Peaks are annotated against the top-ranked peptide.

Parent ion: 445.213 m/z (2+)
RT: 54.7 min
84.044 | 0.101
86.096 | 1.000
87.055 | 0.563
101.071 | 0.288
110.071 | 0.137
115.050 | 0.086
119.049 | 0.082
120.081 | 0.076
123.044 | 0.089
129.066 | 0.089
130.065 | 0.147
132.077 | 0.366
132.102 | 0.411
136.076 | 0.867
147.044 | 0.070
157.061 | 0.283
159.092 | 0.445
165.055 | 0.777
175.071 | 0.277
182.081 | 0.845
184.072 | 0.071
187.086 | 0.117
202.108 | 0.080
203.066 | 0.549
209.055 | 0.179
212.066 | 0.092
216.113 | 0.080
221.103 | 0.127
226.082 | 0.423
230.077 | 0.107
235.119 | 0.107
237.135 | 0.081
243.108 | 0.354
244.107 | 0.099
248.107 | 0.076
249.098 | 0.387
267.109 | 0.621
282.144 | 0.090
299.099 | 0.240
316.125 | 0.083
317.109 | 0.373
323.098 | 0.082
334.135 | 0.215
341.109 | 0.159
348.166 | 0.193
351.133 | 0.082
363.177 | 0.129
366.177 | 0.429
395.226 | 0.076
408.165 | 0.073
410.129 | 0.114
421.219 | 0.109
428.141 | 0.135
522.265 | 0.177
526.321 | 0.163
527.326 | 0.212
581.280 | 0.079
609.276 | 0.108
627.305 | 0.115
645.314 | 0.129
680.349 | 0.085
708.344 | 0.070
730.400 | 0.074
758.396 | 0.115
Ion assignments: y1 = 182.081, b2 = 267.109, b3 = 366.177, b5 = 522.265, b6 = 708.344, b2-H2O = 249.098, b3-H2O = 348.166, a6 = 680.349, immonium E-H2O = 84.044, immonium H = 110.071, immonium Y = 136.076, immonium W = 159.092
First choice: EHVVGWY (confidence 0.85); else none of these (confidence 0.15)
PTMs: none
Chemical formula: C43H56N10O11
Cleavages seen: 4 of 6
Neutral mass: 888.411 Da
Order not fixed by the main ion series: E1-H2, V4-G5

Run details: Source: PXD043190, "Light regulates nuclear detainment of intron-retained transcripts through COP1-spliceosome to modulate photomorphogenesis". Sample from Arabidopsis thaliana. Conditions of this sample: genotype: DCS2 overexpression (YFP tag); treatment: immunoprecipitation bait DCS2 (YFP tag). Protein digestion was performed with trypsin. Instrument: Orbitrap Fusion, HCD.